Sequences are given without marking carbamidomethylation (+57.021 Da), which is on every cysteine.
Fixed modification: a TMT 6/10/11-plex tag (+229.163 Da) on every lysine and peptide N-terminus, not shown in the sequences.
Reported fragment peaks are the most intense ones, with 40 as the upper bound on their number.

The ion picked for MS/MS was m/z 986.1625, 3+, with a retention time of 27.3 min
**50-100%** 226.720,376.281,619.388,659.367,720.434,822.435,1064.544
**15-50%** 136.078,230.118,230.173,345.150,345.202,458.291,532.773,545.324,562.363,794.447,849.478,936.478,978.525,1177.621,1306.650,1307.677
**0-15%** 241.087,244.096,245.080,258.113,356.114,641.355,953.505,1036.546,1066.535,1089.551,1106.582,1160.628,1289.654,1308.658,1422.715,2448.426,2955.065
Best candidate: DISNYNQLETQDEAQEETGWK
P(correct): 99%
Mods: only the fixed ones
Theoretical neutral mass: 2955.4140 Da
Error: +17.5 ppm
Residues the ladder does not order: E9-A14
Fragment annotation:
- y1, 376.281
- b4, 659.367
- y3, 619.388
- b7, 1064.544
- y4, 720.434
- b5, 822.435
- b6, 936.478
- b8, 1177.621
- immonium Y, 136.078
- cleaved tag, 230.173
- y5, 849.478
- y6, 978.525
- b2, 458.291
- y2, 562.363
- b3, 545.324
- b1, 345.202
- internal-TQ, 230.118
- a5, 794.447
- internal-TQD, 345.150
- y7, 1106.582
- internal-QD, 244.096
- y7-NH3, 1089.551
- internal-DE, 245.080
- b4-H2O, 641.355
- b9-NH3, 1289.654
- internal-QE, 258.113
- a7, 1036.546

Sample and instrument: Material from Arabidopsis thaliana was analysed. The study compares the proteome response to endoplasmic reticulum stress, induced by tunicamycin, in seedlings of two Arabidopsis ecotypes (Col and Ler) differing in stress sensitivity, with a bzip28 bzip60 double mutant in the Col background as a further control. Untreated and treated seedlings were analysed in three biological replicates using TMT isobaric labelling, so each run holds a mix of conditions. Sample details: material: whole seedlings. The proteins underwent trypsin digestion. These are HCD spectra acquired on Q Exactive.